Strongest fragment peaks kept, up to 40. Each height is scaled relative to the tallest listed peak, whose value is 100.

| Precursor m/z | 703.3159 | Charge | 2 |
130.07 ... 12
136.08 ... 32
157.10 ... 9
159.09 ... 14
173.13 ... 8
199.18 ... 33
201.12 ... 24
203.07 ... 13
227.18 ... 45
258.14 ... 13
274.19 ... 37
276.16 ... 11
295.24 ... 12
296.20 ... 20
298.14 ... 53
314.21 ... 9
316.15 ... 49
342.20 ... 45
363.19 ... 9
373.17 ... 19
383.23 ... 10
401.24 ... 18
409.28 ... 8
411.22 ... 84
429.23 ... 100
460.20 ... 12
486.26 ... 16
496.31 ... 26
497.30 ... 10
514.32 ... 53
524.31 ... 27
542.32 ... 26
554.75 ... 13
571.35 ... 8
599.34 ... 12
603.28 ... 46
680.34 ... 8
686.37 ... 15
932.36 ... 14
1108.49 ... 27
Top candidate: [Acetyl]-ASPPESDGFSDVR, 90%
Molecular formula: C59H88N16O24; Calculated mass: 1404.6157 Da; Error: +1.1 ppm; Explained intensity: 18%; Backbone bonds with an ion: 4 of 12; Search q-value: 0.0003; From protein: Insulin receptor substrate 1 (IRS1, P35568); Location: 2-14; Organism: Homo sapiens; Measured neutral mass: 1404.617 Da; Order not fixed by the main ion series: A1-S2, P4-D7, G8-D11, V12-R13
Interpreted peaks: 298.14 = b3 | 603.28 = y11^2+ | 274.19 = y2 | 1108.49 = y10 | 554.75 = y10^2+ | 680.34 = y6

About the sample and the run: Source organism: Homo sapiens. Sample details: treatment: bait: biotinylated LINC00955 RNA probe. The peptides result from digestion with trypsin. Fragmentation was carried out by HCD, with Q Exactive HF as the instrument.